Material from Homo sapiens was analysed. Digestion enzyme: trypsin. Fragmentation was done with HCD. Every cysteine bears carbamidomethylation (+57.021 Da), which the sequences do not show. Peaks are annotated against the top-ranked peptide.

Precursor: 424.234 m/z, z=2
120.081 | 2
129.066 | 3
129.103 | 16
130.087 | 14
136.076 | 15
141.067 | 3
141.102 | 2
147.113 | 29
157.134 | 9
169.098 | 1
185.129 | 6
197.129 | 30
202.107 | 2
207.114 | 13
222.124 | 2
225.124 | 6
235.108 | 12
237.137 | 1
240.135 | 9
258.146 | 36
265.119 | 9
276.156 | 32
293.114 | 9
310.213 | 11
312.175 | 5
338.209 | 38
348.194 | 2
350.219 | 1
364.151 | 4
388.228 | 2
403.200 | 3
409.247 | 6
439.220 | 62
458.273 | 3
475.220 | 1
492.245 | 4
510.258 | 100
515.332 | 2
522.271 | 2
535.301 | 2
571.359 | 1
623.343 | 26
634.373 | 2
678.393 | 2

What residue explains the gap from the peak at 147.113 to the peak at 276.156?
The difference is 129.043, which corresponds to glutamate (E), residue mass 129.043.

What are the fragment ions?
| m/z | ion |
|---|---|
| 510.258 | y4 |
| 439.220 | y3 |
| 338.209 | b3 |
| 258.146 | y2-H2O |
| 276.156 | y2 |
| 197.129 | a2 |
| 147.113 | y1 |
| 623.343 | y5 |
| 129.103 | y1-H2O |
| 136.076 | imm(Y) |
| 130.087 | y1-NH3 |
| 207.114 | b2-H2O |
| 235.108 | int AY |
| 310.213 | a3 |
| 265.119 | int YE-CO |
| 157.134 | int LA-CO |
| 293.114 | int YE |
| 225.124 | b2 |
| 409.247 | b4 |
| 185.129 | int LA |
| 312.175 | y5++ |
| 364.151 | int AYE |
| 492.245 | y4-H2O |
| 348.194 | int LAY |

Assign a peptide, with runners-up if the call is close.
#1 [-17.0265]-QLLAYEK: 0.99